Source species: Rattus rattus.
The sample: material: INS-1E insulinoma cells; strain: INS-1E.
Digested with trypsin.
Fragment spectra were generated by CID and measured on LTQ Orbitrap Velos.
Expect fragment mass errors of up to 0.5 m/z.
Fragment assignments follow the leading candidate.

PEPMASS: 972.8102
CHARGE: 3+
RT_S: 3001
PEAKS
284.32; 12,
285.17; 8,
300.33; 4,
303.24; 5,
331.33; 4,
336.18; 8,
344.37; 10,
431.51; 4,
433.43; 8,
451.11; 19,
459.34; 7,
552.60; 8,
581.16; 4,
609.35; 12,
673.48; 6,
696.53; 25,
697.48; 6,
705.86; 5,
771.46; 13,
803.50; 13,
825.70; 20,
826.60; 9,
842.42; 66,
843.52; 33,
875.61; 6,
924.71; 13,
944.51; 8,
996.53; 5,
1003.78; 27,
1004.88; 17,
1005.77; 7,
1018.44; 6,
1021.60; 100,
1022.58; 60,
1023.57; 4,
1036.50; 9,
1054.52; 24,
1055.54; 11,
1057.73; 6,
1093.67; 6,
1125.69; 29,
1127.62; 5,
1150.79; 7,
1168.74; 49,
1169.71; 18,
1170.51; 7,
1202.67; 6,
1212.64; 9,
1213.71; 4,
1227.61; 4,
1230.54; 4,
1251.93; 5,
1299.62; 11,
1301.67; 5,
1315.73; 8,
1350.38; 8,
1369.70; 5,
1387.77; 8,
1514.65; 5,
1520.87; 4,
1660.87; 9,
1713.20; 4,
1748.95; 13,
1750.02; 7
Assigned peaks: y1 (451.11) | y3 (609.35) | y4 (696.53) | y5 (825.70) | y6 (924.71) | y7 (1021.60) | y8 (1168.74) | y9 (1315.73) | b4 (842.42) | b6 (996.53) | b7 (1125.69) | b8 (1212.64) | b9 (1299.62) | b11 (1514.65) | b13 (1748.95) | y7-H2O (1003.78) | y8-H2O (1150.79) | b10-NH3 (1369.70) | y4 isotope (697.48) | y5 isotope (826.60) | b4 isotope (843.52) | y7-H2O isotope (1004.88) | y7 isotope (1022.58) | y8 isotope (1169.71) | b8 isotope (1213.71) | b13 isotope (1750.02)
Best match: (itraq8)-QM(ox)DFPGESSSQSFFPVESGTK(itraq8) (confidence 99%)
Modified residues: an iTRAQ 8-plex tag on the N-terminus, oxidation on M2 and an iTRAQ 8-plex tag on K21 | Calculated mass: 2915.4109 Da | Precursor error: -0.7 ppm | Intensity explained: 68% | Bond coverage: 14 of 20 | Residues the ladder does not order: Q1-F4, P5-G6, S10-Q11, G19-T20